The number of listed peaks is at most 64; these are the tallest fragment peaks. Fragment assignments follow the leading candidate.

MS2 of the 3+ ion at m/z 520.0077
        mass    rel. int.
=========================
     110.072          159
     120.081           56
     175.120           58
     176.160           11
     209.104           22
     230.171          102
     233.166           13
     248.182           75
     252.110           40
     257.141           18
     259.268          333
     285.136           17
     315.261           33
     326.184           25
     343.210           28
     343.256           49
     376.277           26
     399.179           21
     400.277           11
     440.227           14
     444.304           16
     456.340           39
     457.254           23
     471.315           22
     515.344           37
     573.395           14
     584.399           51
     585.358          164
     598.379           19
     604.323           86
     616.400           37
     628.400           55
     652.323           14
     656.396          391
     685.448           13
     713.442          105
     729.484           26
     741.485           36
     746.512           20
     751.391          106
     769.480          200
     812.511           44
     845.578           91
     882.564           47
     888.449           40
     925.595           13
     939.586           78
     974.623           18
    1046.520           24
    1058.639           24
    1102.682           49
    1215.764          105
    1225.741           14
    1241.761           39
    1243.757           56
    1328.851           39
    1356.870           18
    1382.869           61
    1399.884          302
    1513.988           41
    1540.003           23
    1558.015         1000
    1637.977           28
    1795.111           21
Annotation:
ion	m/z
y1 +R	175.12
y4 +ITK[TMT6plex]	746.51
y5 +V	845.58
y6 +E	974.62
y7 +Q	1102.68
y8 +I	1215.76
b1 +[TMT6plex]-I	343.26
b2 +I	456.34
b3 +Q	584.40
b4 +E	713.44
b5 +V	812.51
b6 +I	925.60
y3-NH3	616.40
y4-NH3	729.48
a1	315.26
a4	685.45
precursor	1558.02
whole tag	230.17
Peptide call: [TMT6plex]-IIQEVITK[TMT6plex]R (almost certain)
PTMs: a TMT 6/10/11-plex tag on the N-terminus and a TMT 6/10/11-plex tag on K8
Mass error: -0.4 ppm
Intensity explained: 39%
Bond coverage: 7 of 8
Source protein: Uncharacterized HTH-type transcriptional regulator YsmB (ysmB, P97247)
Position in protein: 105-113
Neutral mass: 1557.001 Da
Stretches of unproven order: T7-K8

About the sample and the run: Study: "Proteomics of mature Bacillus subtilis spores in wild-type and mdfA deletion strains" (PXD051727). The sample is from Bacillus subtilis PY79. Recorded for this sample: strain: PY79; material: mature spores; extract: high pH reversed-phase peptide fraction; fraction: 7. The peptides come from proteins digested with trypsin. Instrument used: Orbitrap Fusion.